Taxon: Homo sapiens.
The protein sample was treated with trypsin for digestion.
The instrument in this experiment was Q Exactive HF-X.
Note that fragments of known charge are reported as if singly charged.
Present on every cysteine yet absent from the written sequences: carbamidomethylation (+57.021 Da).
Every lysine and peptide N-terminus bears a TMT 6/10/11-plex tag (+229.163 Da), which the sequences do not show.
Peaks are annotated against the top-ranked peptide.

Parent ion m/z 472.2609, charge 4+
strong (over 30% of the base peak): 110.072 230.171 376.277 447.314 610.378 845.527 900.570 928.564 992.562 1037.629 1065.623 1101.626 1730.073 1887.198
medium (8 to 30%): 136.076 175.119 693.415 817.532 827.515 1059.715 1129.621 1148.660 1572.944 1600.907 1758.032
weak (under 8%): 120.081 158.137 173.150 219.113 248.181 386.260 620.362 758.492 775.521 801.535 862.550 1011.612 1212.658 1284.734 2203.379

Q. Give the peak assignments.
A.
Imm-H: 110.072
Imm-Y: 136.076
intact tag: 230.171
y1: 376.277
y2: 447.314
y3: 610.378
y4-CH4SO: 693.415
b4: 758.492
a5: 817.532
b5-H2O: 827.515
b5: 845.527
b6-CH4SO: 928.564
b6: 992.562
b7-CH4SO: 1065.623
a7: 1101.626
b7: 1129.621
b8-CH4SO: 1212.658

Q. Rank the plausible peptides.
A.
1) GKGGSM(ox)HM(ox)YAK (99%)

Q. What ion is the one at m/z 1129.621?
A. mz=1129.621; ion=b7; description=the first 7 residues (GKGGSMH), charge 1+

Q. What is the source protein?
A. Pyruvate dehydrogenase E1 component subunit alpha, somatic form, mitochondrial (PDHA1, P08559), residues 148 to 158.

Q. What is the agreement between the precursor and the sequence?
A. m/z calculated: 472.2612. Resulting error: -0.7 ppm.

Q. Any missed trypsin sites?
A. 1 skipped, after K2.